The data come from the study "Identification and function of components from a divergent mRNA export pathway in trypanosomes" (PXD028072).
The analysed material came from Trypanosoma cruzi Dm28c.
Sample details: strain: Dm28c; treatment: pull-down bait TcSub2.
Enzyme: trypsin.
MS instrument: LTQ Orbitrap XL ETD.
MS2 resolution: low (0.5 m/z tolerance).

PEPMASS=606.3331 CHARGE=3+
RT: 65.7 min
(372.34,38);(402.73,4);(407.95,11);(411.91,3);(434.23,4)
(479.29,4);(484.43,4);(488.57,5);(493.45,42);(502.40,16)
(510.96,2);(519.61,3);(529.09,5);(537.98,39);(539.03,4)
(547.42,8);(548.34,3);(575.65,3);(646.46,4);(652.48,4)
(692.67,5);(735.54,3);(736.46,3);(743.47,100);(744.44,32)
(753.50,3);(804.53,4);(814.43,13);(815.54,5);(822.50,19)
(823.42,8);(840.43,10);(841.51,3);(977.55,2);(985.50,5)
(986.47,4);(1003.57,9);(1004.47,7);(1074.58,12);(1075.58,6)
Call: [+42.0106]-IHFVLTSYAPVISAEK (likely)
Measured neutral mass: 1815.977 Da
Labelled peaks: 372.34: y7++, 407.95: y8++, 434.23: y4, 493.45: b8-H2O++, 502.40: b8++, 537.98: b9++, 547.42: y5, 548.34: y5 13C, 646.46: y6, 652.48: b5, 735.54: b6-H2O, 743.47: y7, 744.44: y7 13C, 753.50: b6, 814.43: y8, 815.54: y8 13C, 822.50: b7-H2O or y15-H2O++, 840.43: b7, 841.51: b7 13C, 977.55: y9, 985.50: b8-H2O, 986.47: b8-H2O 13C, 1003.57: b8, 1004.47: b8 13C, 1074.58: b9, 1075.58: b9 13C